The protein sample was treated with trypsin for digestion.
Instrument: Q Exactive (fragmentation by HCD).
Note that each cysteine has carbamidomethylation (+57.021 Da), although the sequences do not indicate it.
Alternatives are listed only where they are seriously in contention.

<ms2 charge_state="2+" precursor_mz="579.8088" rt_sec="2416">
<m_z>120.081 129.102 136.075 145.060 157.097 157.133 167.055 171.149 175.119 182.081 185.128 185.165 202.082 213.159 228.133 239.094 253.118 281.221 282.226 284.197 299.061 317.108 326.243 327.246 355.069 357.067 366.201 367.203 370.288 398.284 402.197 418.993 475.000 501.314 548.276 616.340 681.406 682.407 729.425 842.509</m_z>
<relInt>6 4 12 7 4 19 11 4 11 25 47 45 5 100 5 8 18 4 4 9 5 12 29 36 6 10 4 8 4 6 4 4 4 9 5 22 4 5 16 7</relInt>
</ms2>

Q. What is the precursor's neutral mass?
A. 1157.603 Da; that is (m/z − 1.00728) times 2.

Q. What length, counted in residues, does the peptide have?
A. 11 residues long.

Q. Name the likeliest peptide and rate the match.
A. SGGDLIDQVVR [0.99]

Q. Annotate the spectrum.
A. b2 145.060 | y1 175.119 | b3 202.082 | b4 317.108 | y4 501.314 | y5 616.340 | y6 729.425 | y7 842.509